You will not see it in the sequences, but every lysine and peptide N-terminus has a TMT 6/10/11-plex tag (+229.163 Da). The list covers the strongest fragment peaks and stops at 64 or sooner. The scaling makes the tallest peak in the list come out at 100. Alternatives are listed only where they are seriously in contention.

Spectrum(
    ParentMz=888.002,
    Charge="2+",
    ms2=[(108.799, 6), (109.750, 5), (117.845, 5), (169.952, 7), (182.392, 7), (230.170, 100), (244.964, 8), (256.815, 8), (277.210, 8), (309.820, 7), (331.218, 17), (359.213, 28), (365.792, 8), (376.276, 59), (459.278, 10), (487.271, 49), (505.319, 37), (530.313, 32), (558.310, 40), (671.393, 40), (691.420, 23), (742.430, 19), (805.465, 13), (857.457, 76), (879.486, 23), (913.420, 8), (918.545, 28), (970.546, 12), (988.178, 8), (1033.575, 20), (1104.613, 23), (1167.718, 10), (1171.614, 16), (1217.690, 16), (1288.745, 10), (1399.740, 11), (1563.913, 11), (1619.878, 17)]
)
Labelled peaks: 376.276 (y1 +K) | 505.319 (y2 +E) | 691.420 (y4 +SV) | 805.465 (y5 +N) | 918.545 (y6 +L) | 1033.575 (y7 +D) | 1104.613 (y8 +A) | 1217.690 (y9 +L) | 359.213 (b1 +E) | 487.271 (b2 +Q) | 558.310 (b3 +A) | 671.393 (b4 +L) | 742.430 (b5 +A) | 857.457 (b6 +D) | 970.546 (b7 +L) | 1171.614 (b9 +NS) | 1399.740 (b11 +VE) | 331.218 (a1) | 459.278 (a2) | 530.313 (a3) | 879.486 (precursor-NH3(2+)) | 230.170 (intact tag)
Proposed peptide: EQALADLNSVEK
Conf.: 0.99
Close rivals: none in contention
PTMs: only the fixed ones | Elemental formula: C71[13C]8H133N17[15N]2O26 | Calculated monoisotopic mass: 1773.9878 Da | Intensity explained: 84% | Backbone bonds with an ion: 11 of 11 | Precursor neutral mass: 1773.989 Da

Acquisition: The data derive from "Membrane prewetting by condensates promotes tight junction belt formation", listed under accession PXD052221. The sample derives from Canis lupus familiaris. APEX2 biotin-phenol labelling, SP3 digestion with trypsin, TMT10plex labelling, high-pH fractionation into 6 fractions, nanoLC on Orbitrap Fusion Lumos, data-dependent acquisition. Conditions of this sample: strain: MDCK-II. The proteins were cleaved with trypsin. The mass spectrometer used for acquisition was Orbitrap Fusion Lumos.